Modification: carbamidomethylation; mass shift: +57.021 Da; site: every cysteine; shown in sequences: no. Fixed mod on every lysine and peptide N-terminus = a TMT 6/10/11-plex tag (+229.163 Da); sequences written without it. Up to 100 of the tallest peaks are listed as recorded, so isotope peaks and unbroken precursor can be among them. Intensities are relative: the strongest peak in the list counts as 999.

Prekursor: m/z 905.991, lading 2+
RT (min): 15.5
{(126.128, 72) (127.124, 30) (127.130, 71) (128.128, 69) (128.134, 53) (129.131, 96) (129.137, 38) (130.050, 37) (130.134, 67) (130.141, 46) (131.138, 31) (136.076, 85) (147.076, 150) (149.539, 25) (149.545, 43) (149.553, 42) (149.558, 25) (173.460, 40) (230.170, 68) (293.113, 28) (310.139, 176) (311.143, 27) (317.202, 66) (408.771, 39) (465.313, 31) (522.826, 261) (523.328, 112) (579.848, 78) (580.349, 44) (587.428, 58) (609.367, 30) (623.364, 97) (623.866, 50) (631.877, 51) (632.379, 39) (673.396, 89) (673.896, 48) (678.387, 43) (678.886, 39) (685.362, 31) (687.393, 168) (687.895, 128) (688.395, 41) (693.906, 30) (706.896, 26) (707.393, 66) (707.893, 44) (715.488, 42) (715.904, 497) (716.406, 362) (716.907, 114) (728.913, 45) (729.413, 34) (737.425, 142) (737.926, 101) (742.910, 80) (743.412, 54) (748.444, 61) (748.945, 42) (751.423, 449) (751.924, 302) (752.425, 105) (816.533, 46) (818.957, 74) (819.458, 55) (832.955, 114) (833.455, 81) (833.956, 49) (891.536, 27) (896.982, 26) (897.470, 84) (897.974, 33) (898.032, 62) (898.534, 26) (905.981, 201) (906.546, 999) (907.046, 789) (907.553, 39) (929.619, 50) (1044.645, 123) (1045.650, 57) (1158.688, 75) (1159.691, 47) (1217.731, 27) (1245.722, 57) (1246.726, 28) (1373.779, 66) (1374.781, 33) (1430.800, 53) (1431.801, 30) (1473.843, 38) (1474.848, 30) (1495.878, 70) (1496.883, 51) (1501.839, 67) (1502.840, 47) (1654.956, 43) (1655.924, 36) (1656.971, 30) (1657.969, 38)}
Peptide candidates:
1. KQTIDNSQGAYQ	high
PTMs: only the fixed ones | Theoretical neutral mass: 1809.9627 Da | Protein match: 14-3-3 protein theta (YWHAQ, P27348) | Residues: 139-150 | Stretches of unproven order: none
Matched peaks:
m/z 715.90: b9^2+
m/z 751.42: b10^2+
m/z 716.41: b9^2+ 13C
m/z 751.92: b10^2+ 13C
m/z 310.14: y2
m/z 687.39: b8^2+
m/z 147.08: y1
m/z 687.90: b8^2+ 13C
m/z 1044.65: b5
m/z 716.91: b9^2+ 13C2
m/z 832.96: b11^2+
m/z 752.43: b10^2+ 13C2
m/z 623.36: b7^2+
m/z 129.13: tag reporter
m/z 136.08: Imm-Y
m/z 897.47: p-NH3^2+
m/z 833.46: b11^2+ 13C
m/z 742.91: b10-NH3^2+
m/z 579.85: b6^2+
m/z 1158.69: b6
m/z 126.13: tag reporter
m/z 127.13: tag reporter
m/z 128.13: tag reporter
m/z 230.17: tag ion
m/z 130.13: tag reporter
m/z 1501.84: b10
m/z 1373.78: b8
m/z 707.39: b9-NH3^2+
m/z 587.43: b1
m/z 1245.72: b7
m/z 1045.65: b5 13C
m/z 743.41: b10-NH3^2+ 13C
m/z 1430.80: b9
m/z 128.13: tag reporter
m/z 929.62: b4
m/z 623.87: b7^2+ 13C
m/z 833.96: b11^2+ 13C2
m/z 1159.69: b6 13C
m/z 1502.84: b10 13C
m/z 816.53: b3
m/z 130.14: tag reporter
m/z 580.35: b6^2+ 13C
m/z 707.89: b9-NH3^2+ 13C
m/z 678.39: b8-H2O^2+
m/z 715.49: b2
m/z 688.40: b8^2+ 13C2
m/z 678.89: b8-H2O^2+ 13C
m/z 129.14: tag reporter
m/z 1473.84: a10
m/z 897.97: p-NH3^2+ 13C
m/z 1374.78: b8 13C
m/z 131.14: tag reporter
m/z 127.12: tag reporter
m/z 1431.80: b9 13C
m/z 1474.85: a10 13C
m/z 1246.73: b7 13C
m/z 293.11: y2-NH3
m/z 1217.73: a7
m/z 311.14: y2 13C
m/z 896.98: p-H2O^2+
m/z 706.90: b9-H2O^2+

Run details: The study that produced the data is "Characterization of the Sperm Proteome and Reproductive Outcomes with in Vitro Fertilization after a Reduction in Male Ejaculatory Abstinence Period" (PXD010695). Sample source (organism): Homo sapiens. The protease here was trypsin. Fragment spectra were generated by HCD and measured on Orbitrap Fusion.